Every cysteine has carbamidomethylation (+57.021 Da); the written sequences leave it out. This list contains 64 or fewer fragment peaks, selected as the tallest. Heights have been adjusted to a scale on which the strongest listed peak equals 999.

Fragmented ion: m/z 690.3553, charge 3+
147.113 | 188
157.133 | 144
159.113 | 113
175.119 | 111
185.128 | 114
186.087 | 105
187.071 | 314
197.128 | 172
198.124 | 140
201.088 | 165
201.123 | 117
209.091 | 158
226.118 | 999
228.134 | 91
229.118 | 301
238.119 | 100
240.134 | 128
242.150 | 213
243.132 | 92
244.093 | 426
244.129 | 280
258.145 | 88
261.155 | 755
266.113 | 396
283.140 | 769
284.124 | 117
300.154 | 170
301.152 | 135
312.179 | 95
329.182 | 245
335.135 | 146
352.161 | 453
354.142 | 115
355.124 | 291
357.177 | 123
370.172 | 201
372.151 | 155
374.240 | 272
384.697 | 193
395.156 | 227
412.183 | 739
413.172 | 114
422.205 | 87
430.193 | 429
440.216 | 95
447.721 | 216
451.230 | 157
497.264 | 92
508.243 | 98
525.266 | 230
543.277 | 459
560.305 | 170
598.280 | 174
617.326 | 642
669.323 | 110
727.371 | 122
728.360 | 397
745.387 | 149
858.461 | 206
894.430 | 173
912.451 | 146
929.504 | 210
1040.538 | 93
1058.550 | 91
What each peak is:
y1 +K	147.113
y2 +N	261.155
y3 +I	374.240
y5 +GE	560.305
y6 +G	617.326
y7 +Q	745.387
y8 +L	858.461
y9 +A	929.504
y10 +E	1058.550
b2 +[+43.0058]-EK	301.152
b3 +E	430.193
b4 +L	543.277
b6++ +PQ	384.697
y2-NH3	244.129
y7-H2O	727.371
y7-NH3	728.360
y10-H2O	1040.538
b2-H2O	283.140
b2-NH3	284.124
b3-H2O	412.183
b4-H2O	525.266
b8-H2O	894.430
b8-H2O++	447.721
int(AL-CO)	157.133
int(AL)	185.128
int(QG)	186.087
int(GE)	187.071
int(PQ-CO)	198.124
int(EA)	201.088
int(VE-CO)	201.123
int(PQ)	226.118
int(IN)	228.134
int(VE)	229.118
int(KE-H2O)	240.134
int(LQ)	242.150
int(EL)	243.132
int(GGE)	244.093
int(KE)	258.145
int(VEA)	300.154
int(EIN)	357.177
int(PQGS)	370.172
int(QGGE)	372.151
int(PQGSVE)	598.280
Putative IDs:
1) [+43.0058]-EKELPQGSVEALQGGEINK (fairly high, 85%)
2) EK[+43.0058]ELPQGSVEALQGGEINK (very low, 5%)
PTMs: carbamylation on the N-terminus
Elemental formula: C87H145N25O33
Precursor error: +0.2 ppm
Backbone bonds with an ion: 13 of 18
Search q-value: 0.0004
Measured neutral mass: 2068.044 Da
Residues whose order the peaks leave open: E1-K2, P5-Q6, G7-V9, G15-E16

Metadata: Peptides were generated by digestion with trypsin. Fragmented using HCD.